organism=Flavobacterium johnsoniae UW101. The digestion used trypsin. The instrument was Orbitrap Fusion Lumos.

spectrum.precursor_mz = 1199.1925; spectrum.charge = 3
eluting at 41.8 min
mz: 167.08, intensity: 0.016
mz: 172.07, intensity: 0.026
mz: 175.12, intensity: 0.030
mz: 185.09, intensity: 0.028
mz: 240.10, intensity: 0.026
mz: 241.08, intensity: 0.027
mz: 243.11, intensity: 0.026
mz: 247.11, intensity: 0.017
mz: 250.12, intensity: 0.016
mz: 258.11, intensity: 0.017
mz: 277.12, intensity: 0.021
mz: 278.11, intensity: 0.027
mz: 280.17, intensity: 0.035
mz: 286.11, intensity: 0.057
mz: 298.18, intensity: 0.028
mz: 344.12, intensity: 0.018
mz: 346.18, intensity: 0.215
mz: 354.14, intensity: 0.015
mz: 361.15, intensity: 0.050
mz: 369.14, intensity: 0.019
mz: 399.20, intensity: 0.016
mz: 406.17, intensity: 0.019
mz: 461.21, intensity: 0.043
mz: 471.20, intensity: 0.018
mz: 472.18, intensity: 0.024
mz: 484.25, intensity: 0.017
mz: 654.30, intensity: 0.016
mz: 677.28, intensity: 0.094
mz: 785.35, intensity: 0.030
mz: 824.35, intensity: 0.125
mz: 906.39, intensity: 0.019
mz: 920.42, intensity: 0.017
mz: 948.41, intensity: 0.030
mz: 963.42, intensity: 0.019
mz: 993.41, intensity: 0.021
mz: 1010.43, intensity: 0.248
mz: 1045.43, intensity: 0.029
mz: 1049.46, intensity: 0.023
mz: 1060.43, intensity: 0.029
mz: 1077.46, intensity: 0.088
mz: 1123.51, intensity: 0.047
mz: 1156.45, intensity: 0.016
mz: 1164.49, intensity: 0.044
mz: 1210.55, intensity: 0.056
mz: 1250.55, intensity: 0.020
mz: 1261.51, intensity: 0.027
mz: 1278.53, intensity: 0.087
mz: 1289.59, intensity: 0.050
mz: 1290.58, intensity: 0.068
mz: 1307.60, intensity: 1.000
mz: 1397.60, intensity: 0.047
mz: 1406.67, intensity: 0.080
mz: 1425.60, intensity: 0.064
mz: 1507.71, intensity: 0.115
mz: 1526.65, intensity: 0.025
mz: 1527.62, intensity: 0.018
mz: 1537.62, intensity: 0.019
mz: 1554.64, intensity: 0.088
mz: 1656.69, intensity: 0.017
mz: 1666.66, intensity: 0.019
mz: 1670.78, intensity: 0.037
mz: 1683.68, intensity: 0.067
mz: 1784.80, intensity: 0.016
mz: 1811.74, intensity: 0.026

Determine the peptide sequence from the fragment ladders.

In neutral form, the 3+ precursor at m/z 1199.1925 has a mass of 3594.556 Da.

y ions, from the C-terminus, starting at water plus a proton (19.018):
y1 175.12: +156.10 = R
y3 346.18: +171.06 = possibly G + N (order not shown)
y4 461.21: +115.03 = D
y6 677.28: +216.07 = possibly D + T, or E + S (order not shown)
y7 824.35: +147.07 = F
y8 1010.43: +186.08 = W
y9 1123.51: +113.08 = L/I
y10 1210.55: +87.04 = S
y11 1307.60: +97.05 = P
y12 1406.67: +99.07 = V
y13 1507.71: +101.04 = T
y14 1670.78: +163.07 = Y
Between the last y ion and the whole peptide (MH+): 1924.78 = a gap (residues unknown)

Starting from a proton (1.007), the b series reads from the N-terminus:
b2 172.07: +171.06 = possibly G + N (order not shown)
b3 286.11: +114.04 = N
b4 399.20: +113.09 = L/I
b ion 785.35: +386.15 = a gap (residues unknown)
b ion 948.41: +163.06 = Y
b ion 1077.46: +129.05 = E
b ion 1164.49: +87.03 = S
b ion 1278.53: +114.04 = N
b ion 1425.60: +147.07 = F
b ion 1554.64: +129.04 = E
b ion 1683.68: +129.04 = E
b ion 1811.74: +128.06 = Q

Between the cleavages of b 1811.74 and y 1670.78, by the precursor mass: 114.05 = N

Together the steps give <171.06>NL<386.15>YESNFEEQNYTVPSLWF<216.07>D<171.06>R, with each open stretch written as its mass. I and L are not distinguished.

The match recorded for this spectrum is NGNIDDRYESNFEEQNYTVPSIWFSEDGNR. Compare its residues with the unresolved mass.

NG weighs 171.064, for the gap of 171.06.
DDR weighs 386.155, for the gap of 386.15.
SE weighs 216.075, for the gap of 216.07.
GN weighs 171.064, for the gap of 171.06.
Its calculated mass is 3594.556 Da, and the precursor gives 3594.556.

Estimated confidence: confident
Labelled peaks: 167.08 internal PS-H2O | 172.07 b(2) | 175.12 y(1) | 185.09 internal PS | 240.10 internal EQ-H2O | 243.11 internal QN | 250.12 internal NY-CO | 258.11 internal EQ | 277.12 internal FE | 278.11 internal NY | 280.17 internal TVP-H2O | 286.11 b(3) | 298.18 internal TVP | 346.18 y(3) | 399.20 b(4) | 461.21 y(4) | 484.25 internal PSIW | 654.30 y(11)++ | 677.28 y(6) | 785.35 b(7) | 824.35 y(7) | 920.42 a(8) | 948.41 b(8) | 993.41 y(8)-NH3 | 1010.43 y(8) | 1049.46 a(9) | 1060.43 b(9)-NH3 | 1077.46 b(9) | 1123.51 y(9) | 1164.49 b(10) | 1210.55 y(10) | 1261.51 b(11)-NH3 | 1278.53 b(11) | 1289.59 y(11)-H2O | 1290.58 y(11)-NH3 | 1307.60 y(11) | 1397.60 y(23)-NH3++ | 1406.67 y(12) | 1425.60 b(12) | 1507.71 y(13) | 1526.65 a(13) | 1537.62 b(13)-NH3 | 1554.64 b(13) | 1666.66 b(14)-NH3 | 1670.78 y(14) | 1683.68 b(14) | 1811.74 b(15)